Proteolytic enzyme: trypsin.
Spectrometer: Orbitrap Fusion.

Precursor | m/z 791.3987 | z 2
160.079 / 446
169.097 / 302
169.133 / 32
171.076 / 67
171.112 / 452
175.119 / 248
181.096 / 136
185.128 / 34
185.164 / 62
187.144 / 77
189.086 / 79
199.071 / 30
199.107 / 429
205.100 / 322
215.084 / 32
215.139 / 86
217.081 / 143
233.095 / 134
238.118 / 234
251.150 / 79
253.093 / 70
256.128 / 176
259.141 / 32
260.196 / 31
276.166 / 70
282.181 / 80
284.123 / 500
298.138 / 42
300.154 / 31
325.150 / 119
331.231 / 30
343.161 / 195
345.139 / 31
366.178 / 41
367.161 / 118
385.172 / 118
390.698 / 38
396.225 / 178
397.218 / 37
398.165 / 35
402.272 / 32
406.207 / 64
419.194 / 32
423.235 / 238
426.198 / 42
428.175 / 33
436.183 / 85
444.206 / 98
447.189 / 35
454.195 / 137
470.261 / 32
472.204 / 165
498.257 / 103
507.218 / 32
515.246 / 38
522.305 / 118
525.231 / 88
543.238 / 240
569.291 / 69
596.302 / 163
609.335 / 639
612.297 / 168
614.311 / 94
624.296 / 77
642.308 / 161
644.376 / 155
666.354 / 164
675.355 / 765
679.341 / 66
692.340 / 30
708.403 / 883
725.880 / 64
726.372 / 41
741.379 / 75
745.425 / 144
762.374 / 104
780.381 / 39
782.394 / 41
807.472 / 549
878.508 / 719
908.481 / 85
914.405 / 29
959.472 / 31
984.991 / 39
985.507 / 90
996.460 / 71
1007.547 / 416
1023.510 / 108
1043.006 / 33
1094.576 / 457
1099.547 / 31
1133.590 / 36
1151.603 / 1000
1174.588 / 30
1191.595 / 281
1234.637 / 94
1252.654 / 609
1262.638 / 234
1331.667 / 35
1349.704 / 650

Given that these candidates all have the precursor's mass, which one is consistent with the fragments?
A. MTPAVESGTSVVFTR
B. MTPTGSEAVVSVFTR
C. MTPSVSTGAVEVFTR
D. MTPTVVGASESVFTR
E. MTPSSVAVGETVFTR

Answer: B
The counts of b and y ions that match are 10 for A, 16 for B, 9 for C, 11 for D and 10 for E.

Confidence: very high, 99%
Annotation:
- 171.112: int AV
- 175.119: y1+
- 181.096: int TP-H2O
- 189.086: int SE-CO
- 199.071: int SE-H2O
- 199.107: int TP
- 205.100: a2+
- 215.084: b2-H2O+
- 217.081: int SE
- 233.095: b2+
- 238.118: int PTG-H2O
- 256.128: int PTG
- 259.141: y2-NH3+
- 276.166: y2+
- 300.154: int TPT
- 343.161: int PTGS
- 345.139: int GSEA
- 406.207: y3-NH3+
- 423.235: y3+
- 472.204: int PTGSE
- 522.305: y4+
- 543.238: int PTGSEA
- 609.335: y5+
- 666.354: y13-H2O++
- 675.355: y13++
- 708.403: y6+
- 725.880: y14++
- 782.394: parent-H2O++
- 807.472: y7+
- 878.508: y8+
- 1007.547: y9+
- 1094.576: y10+
- 1133.590: y11-H2O+
- 1151.603: y11+
- 1234.637: y12-H2O+
- 1252.654: y12+
- 1349.704: y13+